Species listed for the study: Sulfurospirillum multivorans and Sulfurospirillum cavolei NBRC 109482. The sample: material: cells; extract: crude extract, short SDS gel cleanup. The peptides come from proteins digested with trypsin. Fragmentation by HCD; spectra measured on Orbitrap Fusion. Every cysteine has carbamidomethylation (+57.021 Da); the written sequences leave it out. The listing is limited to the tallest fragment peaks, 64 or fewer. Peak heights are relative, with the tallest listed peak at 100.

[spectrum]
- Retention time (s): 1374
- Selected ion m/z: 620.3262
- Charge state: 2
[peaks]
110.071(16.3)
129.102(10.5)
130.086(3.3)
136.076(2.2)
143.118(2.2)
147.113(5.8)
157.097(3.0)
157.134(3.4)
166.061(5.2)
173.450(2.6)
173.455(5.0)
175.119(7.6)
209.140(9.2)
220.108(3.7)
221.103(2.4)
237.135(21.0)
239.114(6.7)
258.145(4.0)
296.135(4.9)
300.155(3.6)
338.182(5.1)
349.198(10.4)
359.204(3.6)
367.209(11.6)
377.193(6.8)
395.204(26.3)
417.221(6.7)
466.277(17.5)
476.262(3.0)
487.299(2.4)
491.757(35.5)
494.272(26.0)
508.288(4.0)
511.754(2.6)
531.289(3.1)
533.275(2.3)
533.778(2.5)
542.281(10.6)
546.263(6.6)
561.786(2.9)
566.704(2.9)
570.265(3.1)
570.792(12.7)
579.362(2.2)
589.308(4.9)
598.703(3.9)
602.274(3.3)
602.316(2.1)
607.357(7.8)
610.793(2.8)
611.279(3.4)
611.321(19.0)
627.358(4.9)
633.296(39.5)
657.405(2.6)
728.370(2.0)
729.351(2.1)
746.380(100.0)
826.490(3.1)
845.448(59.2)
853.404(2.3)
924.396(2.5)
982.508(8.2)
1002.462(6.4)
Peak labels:
y1	175.119
y3	417.221
y4	546.263
y5	633.296
y6	746.380
y7	845.448
y8	982.508
y8 2+	491.757
y9 2+	542.281
y10 2+	570.792
b2	157.097
b3	258.145
b4	395.204
b5	494.272
b6	607.357
b10 2+	533.275
y6-H2O	728.370
y6-NH3	729.351
y10-H2O 2+	561.786
b4-H2O	377.193
b5-H2O	476.262
a2	129.102
a4	367.209
a5	466.277
a6	579.362
p-H2O 2+	611.321
HV-CO internal	209.140
TH-H2O internal	221.103
HV internal	237.135
TH internal	239.114
GTH internal	296.135
THV internal	338.182
H immonium	110.071
b10 2+ iso1	533.778
Assignment: VGTHVLSEQNR (0.99)
Mods: none; Theoretical neutral mass: 1238.6367 Da; Matched intensity: 82%; Backbone bonds with an ion: 9 of 10